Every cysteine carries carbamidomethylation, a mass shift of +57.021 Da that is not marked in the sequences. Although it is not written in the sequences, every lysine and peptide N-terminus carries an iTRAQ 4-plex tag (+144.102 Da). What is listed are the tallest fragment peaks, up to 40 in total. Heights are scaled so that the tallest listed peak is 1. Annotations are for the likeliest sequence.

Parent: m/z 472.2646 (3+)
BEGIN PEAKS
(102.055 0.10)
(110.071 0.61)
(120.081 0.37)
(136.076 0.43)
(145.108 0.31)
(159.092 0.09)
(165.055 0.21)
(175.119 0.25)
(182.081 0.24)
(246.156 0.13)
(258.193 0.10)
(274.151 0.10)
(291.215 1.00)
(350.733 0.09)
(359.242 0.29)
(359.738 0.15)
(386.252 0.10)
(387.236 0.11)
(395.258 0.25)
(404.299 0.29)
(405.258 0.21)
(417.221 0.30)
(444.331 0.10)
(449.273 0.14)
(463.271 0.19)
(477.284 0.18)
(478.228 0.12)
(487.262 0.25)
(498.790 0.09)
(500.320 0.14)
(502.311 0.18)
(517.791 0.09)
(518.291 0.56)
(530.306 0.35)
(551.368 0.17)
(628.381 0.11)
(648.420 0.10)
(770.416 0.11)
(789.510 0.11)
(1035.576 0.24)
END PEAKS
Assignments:
immonium E: 102.055
immonium H: 110.071
intact tag: 145.108
y1: 291.215
b3: 478.228
ID: MMALELGPHK - 50%; alternatively ITPTAQAPSSAAR - 10%; alternatively something else - 40%

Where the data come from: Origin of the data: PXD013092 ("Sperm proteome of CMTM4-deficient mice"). The sample comes from Mus musculus. Recorded for this sample: material: sperm; itraq mix: Cmtm4 knockout and wild type. The proteins had been digested by trypsin. The instrument used was Q Exactive.